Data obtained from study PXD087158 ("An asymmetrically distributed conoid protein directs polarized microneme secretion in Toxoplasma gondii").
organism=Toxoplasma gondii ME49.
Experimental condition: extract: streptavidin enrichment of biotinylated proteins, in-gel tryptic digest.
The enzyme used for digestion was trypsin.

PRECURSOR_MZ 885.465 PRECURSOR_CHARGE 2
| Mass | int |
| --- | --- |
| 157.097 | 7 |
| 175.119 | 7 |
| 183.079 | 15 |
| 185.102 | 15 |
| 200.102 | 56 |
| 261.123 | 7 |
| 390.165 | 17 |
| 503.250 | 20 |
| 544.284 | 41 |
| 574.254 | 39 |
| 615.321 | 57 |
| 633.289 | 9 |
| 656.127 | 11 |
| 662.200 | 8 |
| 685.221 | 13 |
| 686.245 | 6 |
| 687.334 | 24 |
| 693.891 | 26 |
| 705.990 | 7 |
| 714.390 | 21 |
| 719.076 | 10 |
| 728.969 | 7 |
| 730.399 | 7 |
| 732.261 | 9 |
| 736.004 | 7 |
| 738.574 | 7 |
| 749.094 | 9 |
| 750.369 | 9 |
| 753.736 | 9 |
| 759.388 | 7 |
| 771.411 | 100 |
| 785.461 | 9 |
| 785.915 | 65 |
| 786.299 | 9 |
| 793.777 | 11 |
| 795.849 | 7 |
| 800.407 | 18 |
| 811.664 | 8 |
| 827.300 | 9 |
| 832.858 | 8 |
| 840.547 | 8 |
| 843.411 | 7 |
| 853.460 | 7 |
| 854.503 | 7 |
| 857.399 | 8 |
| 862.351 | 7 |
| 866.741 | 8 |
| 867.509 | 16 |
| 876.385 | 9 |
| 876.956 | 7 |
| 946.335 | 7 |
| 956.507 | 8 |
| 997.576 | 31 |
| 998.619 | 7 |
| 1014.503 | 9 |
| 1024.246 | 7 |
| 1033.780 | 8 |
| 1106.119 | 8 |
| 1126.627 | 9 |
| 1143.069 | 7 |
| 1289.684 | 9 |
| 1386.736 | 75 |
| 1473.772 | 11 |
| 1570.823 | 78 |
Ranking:
- AQPSPYEILGVAPNASR (prob. 99%)
Calculated mass: 1768.9108 Da
Matched intensity: 64%
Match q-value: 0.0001
Protein match: DnaJ domain-containing protein (TGME49_223420, S8F076)
Protein positions: 60-76
Organism: Toxoplasma gondii
Residues the ladder does not order: A1-Q2, P13-S16
Peak annotations:
mz,ion
771.411,y8+
1570.823,y15+
1386.736,y13+
785.915,y15++
615.321,y6+
200.102,b2+
544.284,y5+
574.254,int PSPYE
997.576,y10+
687.334,int PSPYEI
714.390,y7+
503.250,int PYEI
390.165,int PYE
183.079,b2-NH3+
1473.772,y14+
1126.627,y11+
1289.684,y12+
876.956,precursor-NH3++
261.123,int PY
175.119,y1+
157.097,int GV